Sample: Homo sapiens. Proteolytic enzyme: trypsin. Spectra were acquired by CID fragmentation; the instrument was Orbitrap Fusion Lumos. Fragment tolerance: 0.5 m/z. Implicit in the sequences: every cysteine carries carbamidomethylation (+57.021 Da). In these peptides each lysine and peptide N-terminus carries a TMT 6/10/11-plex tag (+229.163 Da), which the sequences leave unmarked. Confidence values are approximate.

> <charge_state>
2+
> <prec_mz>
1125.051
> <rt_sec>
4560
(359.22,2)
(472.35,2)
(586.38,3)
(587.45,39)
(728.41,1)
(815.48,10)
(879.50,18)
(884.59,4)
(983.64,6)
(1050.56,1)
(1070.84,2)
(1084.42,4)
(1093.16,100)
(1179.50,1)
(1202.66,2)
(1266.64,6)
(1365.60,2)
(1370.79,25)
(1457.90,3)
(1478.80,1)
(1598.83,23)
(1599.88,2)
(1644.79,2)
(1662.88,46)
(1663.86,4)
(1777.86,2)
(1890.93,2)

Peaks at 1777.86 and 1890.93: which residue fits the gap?
With a residue mass of 113.08, leucine or isoleucine (L/I) matches the gap of 113.07.

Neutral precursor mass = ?
(m/z − 1.00728) × 2 = 2248.087 Da.

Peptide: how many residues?
Length: 19 residues.

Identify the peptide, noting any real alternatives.
ELDPSLVSANDSPSGM(ox)QTR, very strong, 99%

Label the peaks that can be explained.
359.22 → b1
472.35 → b2
587.45 → b3
879.50 → y8
884.59 → b6
983.64 → b7
1266.64 → y12
1365.60 → y13
1370.79 → b11
1457.90 → b12
1478.80 → y14
1644.79 → y16-H2O
1662.88 → y16
1663.86 → y16 13C
1777.86 → y17
1890.93 → y18

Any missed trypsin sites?
No.

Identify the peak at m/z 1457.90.
The peak at m/z 1457.90 comes from b12, that is, the first 12 residues (ELDPSLVSANDS), charge 1+.